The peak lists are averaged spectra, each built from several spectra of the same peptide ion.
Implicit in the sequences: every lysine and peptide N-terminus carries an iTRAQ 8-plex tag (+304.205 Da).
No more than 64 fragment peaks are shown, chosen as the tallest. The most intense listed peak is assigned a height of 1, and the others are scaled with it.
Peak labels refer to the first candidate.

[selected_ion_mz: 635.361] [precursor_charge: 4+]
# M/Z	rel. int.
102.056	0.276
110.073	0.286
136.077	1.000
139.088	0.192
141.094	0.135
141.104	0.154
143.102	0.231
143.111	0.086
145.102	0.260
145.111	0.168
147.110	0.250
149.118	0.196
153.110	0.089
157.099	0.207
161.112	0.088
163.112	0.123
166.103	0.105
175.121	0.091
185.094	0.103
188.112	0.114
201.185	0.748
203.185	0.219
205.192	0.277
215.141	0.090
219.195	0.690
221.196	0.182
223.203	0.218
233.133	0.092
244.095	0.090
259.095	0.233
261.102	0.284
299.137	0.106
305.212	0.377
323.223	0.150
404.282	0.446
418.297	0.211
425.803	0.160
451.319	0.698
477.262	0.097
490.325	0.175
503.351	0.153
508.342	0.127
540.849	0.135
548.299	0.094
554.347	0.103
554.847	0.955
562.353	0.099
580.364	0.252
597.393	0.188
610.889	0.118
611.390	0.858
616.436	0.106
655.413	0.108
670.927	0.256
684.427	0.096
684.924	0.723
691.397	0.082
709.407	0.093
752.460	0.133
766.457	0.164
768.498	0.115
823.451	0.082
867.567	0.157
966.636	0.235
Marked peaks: {"E immonium": 102.056, "Y immonium": 136.077, "int PSN": 299.137, "tag ion": 305.212, "b1": 418.297, "b2++": 425.803, "y1": 451.319, "b3++": 490.325, "b4++": 554.847, "y2-H2O": 562.353, "y2": 580.364, "b5++": 611.390, "b6++": 684.924, "y3-H2O": 691.397, "y3": 709.407, "b7++": 766.457, "y4": 823.451}
Assignment: IKEELFYPSNEEK
Estimated probability: 0.99
Source protein: ATP-dependent RNA helicase RhlB (rhlB, P0A8J8)

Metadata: Organism: Escherichia coli. Fragmentation method: HCD.